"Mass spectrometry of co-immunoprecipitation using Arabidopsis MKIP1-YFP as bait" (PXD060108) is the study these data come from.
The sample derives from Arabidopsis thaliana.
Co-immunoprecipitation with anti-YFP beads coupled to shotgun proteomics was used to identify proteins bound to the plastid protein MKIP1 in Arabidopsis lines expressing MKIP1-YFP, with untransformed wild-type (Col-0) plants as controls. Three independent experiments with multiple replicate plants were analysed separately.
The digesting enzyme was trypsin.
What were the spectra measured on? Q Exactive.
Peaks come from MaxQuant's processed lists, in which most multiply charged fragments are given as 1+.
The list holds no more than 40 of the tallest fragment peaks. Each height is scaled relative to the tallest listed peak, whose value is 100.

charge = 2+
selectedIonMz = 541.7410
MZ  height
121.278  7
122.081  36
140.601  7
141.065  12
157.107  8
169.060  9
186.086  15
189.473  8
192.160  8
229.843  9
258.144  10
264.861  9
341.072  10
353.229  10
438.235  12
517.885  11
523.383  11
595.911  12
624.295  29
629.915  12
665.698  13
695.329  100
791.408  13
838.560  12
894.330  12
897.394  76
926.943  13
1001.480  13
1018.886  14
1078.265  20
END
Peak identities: 695.329 -> y6, 897.394 -> y8, 624.295 -> y5, 186.086 -> b2, 438.235 -> y3, 258.144 -> y2-NH3, 169.060 -> b2-NH3
Match: ANSDAADYQK
Estimated confidence: 0.90
Calculated mass: 1081.4676 Da | Precursor mass error: -0.2 ppm | Bonds covered: 4 of 9 | Observed mass: 1081.467 Da